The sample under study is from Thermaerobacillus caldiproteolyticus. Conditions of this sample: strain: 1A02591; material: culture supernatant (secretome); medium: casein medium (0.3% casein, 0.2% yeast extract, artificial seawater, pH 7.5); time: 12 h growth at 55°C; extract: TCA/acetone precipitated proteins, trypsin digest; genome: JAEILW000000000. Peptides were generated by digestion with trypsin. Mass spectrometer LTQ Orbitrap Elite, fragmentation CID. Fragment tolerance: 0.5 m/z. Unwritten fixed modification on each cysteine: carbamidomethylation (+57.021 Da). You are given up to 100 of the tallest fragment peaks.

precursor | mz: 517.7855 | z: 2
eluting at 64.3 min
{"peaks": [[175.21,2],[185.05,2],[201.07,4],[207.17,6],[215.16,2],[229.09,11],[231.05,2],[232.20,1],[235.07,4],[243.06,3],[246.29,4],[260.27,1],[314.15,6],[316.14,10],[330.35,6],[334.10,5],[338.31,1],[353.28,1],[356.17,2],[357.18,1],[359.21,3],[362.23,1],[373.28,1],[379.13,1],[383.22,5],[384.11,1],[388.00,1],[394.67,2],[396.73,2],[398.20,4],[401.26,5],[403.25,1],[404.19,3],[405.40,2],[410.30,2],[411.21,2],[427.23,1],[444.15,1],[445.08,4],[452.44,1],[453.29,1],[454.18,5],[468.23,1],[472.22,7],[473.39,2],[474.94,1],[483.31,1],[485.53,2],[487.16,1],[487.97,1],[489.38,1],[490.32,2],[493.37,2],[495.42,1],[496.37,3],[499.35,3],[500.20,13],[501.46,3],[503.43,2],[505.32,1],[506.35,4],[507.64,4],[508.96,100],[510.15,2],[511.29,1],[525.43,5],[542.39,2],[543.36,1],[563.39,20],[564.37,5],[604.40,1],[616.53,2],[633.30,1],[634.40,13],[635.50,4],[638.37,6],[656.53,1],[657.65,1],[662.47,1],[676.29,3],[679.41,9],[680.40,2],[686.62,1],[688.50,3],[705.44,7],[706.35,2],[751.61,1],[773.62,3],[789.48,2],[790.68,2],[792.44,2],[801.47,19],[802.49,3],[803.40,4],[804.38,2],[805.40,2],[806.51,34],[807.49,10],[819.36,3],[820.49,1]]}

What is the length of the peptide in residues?
Residue count: 10.

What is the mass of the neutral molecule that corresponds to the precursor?
Neutral mass = 2 × (m/z − 1.00728) = 1033.556 Da.

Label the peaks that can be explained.
* 201.07 = a2
* 229.09 = b2
* 246.29 = y2
* 330.35 = b3
* 359.21 = y3
* 383.22 = b4-H2O
* 384.11 = b4-H2O+i
* 401.26 = b4
* 454.18 = b5-H2O
* 472.22 = b5
* 473.39 = b5+i
* 506.35 = y4
* 508.96 = precursor-H2O(2+)
* 563.39 = y5
* 564.37 = y5+i
* 634.40 = y6
* 635.50 = y6+i
* 676.29 = b7
* 688.50 = y7-NH3
* 705.44 = y7
* 706.35 = y7+i
* 806.51 = y8
* 807.49 = y8+i

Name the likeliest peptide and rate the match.
VETAAGFLAR 0.99

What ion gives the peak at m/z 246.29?
m/z 246.29 is due to y2, that is, the last 2 residues (AR), charge 1+.